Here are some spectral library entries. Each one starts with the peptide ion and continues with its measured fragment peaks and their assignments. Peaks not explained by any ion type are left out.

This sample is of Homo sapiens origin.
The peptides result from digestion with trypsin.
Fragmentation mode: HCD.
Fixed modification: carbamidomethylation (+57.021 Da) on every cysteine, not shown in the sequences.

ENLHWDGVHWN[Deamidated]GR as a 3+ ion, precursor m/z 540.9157
110.072/0.78 = imm. H
158.093/0.05 = y1-NH3
159.092/0.16 = imm. W
175.119/0.10 = y1
215.114/0.05 = y2-NH3
223.156/0.04 = int(LH-CO)
226.083/0.19 = b2-H2O
232.141/1.00 = y2
244.093/0.13 = b2
251.151/0.08 = int(LH)
294.155/0.05 = int(GVH)
296.151/0.11 = int(HW-CO)
324.146/0.18 = int(HW)
329.156/0.05 = y3-H2O
330.140/0.06 = y3-NH3
335.657/0.40 = y5++
347.167/0.36 = y3
359.135/0.05 = int(WDG)
413.702/0.13 = y7++
422.194/0.09 = y10+++
439.174/0.08 = int(HWD)
471.215/0.04 = y8++
494.235/0.06 = b4
516.220/0.05 = y4-NH3
533.247/0.66 = y4
534.914/0.06 = precursor-H2O+++
555.744/0.09 = y9-NH3++
564.255/0.12 = y9++
632.785/0.08 = y10++
662.302/0.04 = b5-H2O
670.306/0.18 = y5
777.330/0.08 = b6-H2O
826.397/0.08 = y7
834.352/0.10 = b7-H2O
852.359/0.05 = b7
933.423/0.09 = b8-H2O
941.422/0.09 = y8
951.430/0.05 = b8
1127.500/0.05 = y9
Confidence in the match: near certain

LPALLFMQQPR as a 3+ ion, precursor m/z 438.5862
120.082/0.95 = imm. F
169.098/0.55 = int(PA)
175.120/0.64 = y1
255.146/0.60 = y2-NH3
272.173/0.95 = y2
282.182/0.97 = b3
367.271/0.51 = a4
395.267/0.92 = b4
400.233/0.64 = y3
480.353/0.17 = a5
508.348/0.21 = b5
528.292/1.00 = y4
542.334/0.57 = int(PALLF)
659.332/0.81 = y5
Confidence in the match: near certain

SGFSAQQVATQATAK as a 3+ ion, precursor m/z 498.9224
101.072/0.44 = imm. Q
117.066/0.10 = a2
120.081/1.00 = imm. F
129.103/0.49 = y1-H2O
130.086/0.10 = y1-NH3
145.061/0.17 = b2
147.113/0.21 = y1
159.078/0.09 = int(SA)
187.108/0.27 = y4-NH3++
200.103/0.11 = int(AQ)
200.140/0.11 = y2-H2O
218.151/0.08 = y2
257.125/0.10 = int(QQ)
292.129/0.14 = b3
319.198/0.18 = y3
379.163/0.09 = b4
390.235/0.16 = y4
422.201/0.09 = a5
432.187/0.16 = b5-H2O
450.198/0.13 = b5
501.270/0.08 = y5-NH3
518.294/0.14 = y5
578.258/0.14 = b6
619.343/0.41 = y6
672.368/0.17 = y7-H2O
690.380/0.81 = y7
706.312/0.17 = b7
789.449/0.25 = y8
Confidence in the match: near certain

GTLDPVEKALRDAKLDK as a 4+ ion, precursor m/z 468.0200
129.102/0.87 = y1-H2O
130.086/0.27 = y1-NH3
131.082/0.50 = a2
147.113/0.30 = y1
159.077/0.36 = b2
254.150/0.10 = b3-H2O
262.140/0.28 = y2
326.171/0.11 = int(LDP)
369.177/0.24 = b4-H2O
375.222/0.17 = y3
494.960/0.88 = y13+++
495.294/1.00 = y13+++ iso1
515.308/0.13 = y9++
570.837/0.15 = y10-NH3++
574.355/0.12 = y5
579.356/0.15 = y10++
634.871/0.31 = y11-H2O++
635.371/0.33 = y11-H2O++ iso1
643.875/0.55 = y11++
644.376/0.56 = y11++ iso1
684.406/0.11 = y12-H2O++
693.406/0.18 = y12++
732.930/0.10 = y13-H2O++
733.431/0.15 = y13-H2O++ iso1
741.936/0.46 = y13++
1011.601/0.12 = y9-H2O
Confidence in the match: very likely